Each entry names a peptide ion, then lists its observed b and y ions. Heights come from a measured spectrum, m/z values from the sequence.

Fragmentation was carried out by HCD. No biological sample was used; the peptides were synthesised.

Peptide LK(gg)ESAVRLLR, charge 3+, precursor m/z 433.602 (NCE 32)
175.119	8	y_1
288.203	1	y_2
364.250	2	y_6^2
401.287	2	y_3
407.767	20	y_7^2
472.288	100	y_8^2
593.357	61	y_9^2
1011.595	1	b_8

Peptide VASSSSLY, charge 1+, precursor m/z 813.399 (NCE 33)
171.113	100	b_2
182.081	35	y_1
258.145	67	b_3
295.165	69	y_2
345.177	43	b_4
432.209	19	b_5
469.229	19	y_4
519.241	24	b_6
632.325	14	b_7

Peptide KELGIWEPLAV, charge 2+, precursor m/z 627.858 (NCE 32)
118.086	25	y_1
189.123	49	y_2
258.145	4	b_2
302.207	4	y_3
364.211	4	b_6^2
371.229	7	b_3
399.260	34	y_4
428.250	4	b_4
428.732	11	b_7^2
477.258	19	b_8^2
528.303	2	y_5
533.800	2	b_9^2
541.334	32	b_5
569.319	2	b_10^2
727.414	24	b_6
856.456	100	b_7
953.509	8	b_8
1066.593	38	b_9
1137.630	12	b_10

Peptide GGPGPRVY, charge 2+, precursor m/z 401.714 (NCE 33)
115.050	5	b_2
182.081	19	y_1
212.103	4	b_3
267.655	3	y_4^2
269.124	4	b_4
281.150	1	y_2
311.177	3	b_7^2
344.692	46	y_6^2
437.251	3	y_3
522.278	3	b_6
534.303	51	y_4
591.325	100	y_5
688.378	15	y_6

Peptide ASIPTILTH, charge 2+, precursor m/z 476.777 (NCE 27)
156.077	11	y_1
159.076	5	b_2
257.124	11	y_2
272.160	2	b_3
341.200	97	y_6^2
370.208	8	y_3
397.742	9	y_7^2
483.293	9	y_4
584.340	11	y_5
681.393	100	y_6
794.477	3	y_7

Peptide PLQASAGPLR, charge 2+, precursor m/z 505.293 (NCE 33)
175.119	9	y_1
211.144	30	b_2
339.203	24	b_3
385.256	5	y_3
400.225	3	y_8^2
410.240	4	b_4
442.277	19	y_4
456.767	1	y_9^2
497.272	7	b_5
513.314	16	y_5
600.346	43	y_6
625.330	1	b_7
671.383	82	y_7
799.442	100	y_8
912.526	31	y_9

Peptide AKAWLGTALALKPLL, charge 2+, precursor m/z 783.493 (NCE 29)
132.102	2	y_1
200.139	27	b_2
245.186	10	y_2
271.176	14	b_3
342.239	100	y_3
457.256	14	b_4
470.334	26	y_4
492.287	1	b_10^2
570.340	22	b_5
583.418	7	y_5
627.361	5	b_6
654.455	8	y_6
661.403	8	b_13^2
717.945	7	b_14^2
728.409	7	b_7
767.539	6	y_7
799.446	10	b_8
838.576	6	y_8
912.530	13	b_9
939.624	5	y_9
983.567	18	b_10
996.645	29	y_10
1096.651	32	b_11
1109.729	15	y_11
1224.746	26	b_12
1295.809	8	y_12
1366.846	12	y_13

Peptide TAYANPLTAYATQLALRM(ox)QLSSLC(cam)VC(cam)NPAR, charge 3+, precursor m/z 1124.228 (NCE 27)
173.092	10	b_2
175.119	7	y_1
336.155	53	b_3
407.193	27	b_4
521.235	30	b_5
617.282	7	y_5
731.372	7	b_7
832.420	7	b_8
854.408	7	y_14^2
876.381	10	y_7
910.950	10	y_15^2
989.466	10	y_8
1003.011	10	y_17^2
1117.564	17	y_19^2
1137.557	7	b_11
1153.082	27	y_20^2
1163.530	17	y_10
1234.614	37	y_21^2
1270.133	33	y_22^2
1320.656	30	y_23^2
1366.664	7	b_13
1377.701	33	b_25^2
1425.725	100	y_25^2
1482.746	20	y_26^2
1518.265	10	y_27^2

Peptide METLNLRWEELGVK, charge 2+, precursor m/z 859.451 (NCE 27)
147.113	5	y_1
246.181	2	y_2
261.090	2	b_2
303.203	4	y_3
362.138	1	b_3
416.287	3	y_4
545.329	1	y_5
729.409	5	y_12^2
736.864	2	b_12^2
858.450	2	b_7
860.451	100	y_7
1016.552	1	y_8
1173.572	2	b_9
1302.615	4	b_10
1415.699	2	b_11
1472.720	4	b_12
1571.789	3	b_13

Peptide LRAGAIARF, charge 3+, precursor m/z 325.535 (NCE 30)
166.086	8	y_1
253.658	2	y_4^2
270.192	6	b_2
322.187	8	y_2
341.230	4	b_3
393.224	100	y_3
398.251	29	b_4
431.256	4	y_8^2
469.288	67	b_5
506.309	19	y_4
577.346	1	y_5

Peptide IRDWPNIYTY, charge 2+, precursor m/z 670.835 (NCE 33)
182.081	42	y_1
270.192	3	b_2
283.129	69	y_2
334.679	6	b_5^2
385.219	16	b_3
391.701	18	b_6^2
446.192	4	y_3
448.243	12	b_7^2
529.775	2	b_8^2
571.299	30	b_4
580.298	7	b_9^2
668.352	2	b_5
770.372	1	y_6
782.394	100	b_6
895.478	92	b_7
1058.542	54	b_8
1159.589	7	b_9

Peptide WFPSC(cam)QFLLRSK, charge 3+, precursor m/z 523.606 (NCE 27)
334.155	7	b_2
390.246	2	y_3
503.330	3	y_4
526.289	2	y_8^2
569.805	4	y_9^2
616.414	4	y_5
618.332	100	y_10^2
691.866	13	y_11^2
763.482	3	y_6
1138.604	1	y_9

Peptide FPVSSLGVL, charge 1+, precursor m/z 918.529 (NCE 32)
132.102	3	y_1
231.170	7	y_2
245.128	100	b_2
288.192	8	y_3
344.197	76	b_3
401.276	7	y_4
431.229	67	b_4
518.261	44	b_5
575.340	7	y_6
631.345	45	b_6
688.366	76	b_7
771.461	18	y_8
787.435	62	b_8

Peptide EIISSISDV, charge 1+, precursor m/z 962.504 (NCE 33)
118.086	3	y_1
233.113	8	y_2
243.134	100	b_2
320.145	13	y_3
356.218	41	b_3
433.229	3	y_4
443.250	12	b_4
530.282	7	b_5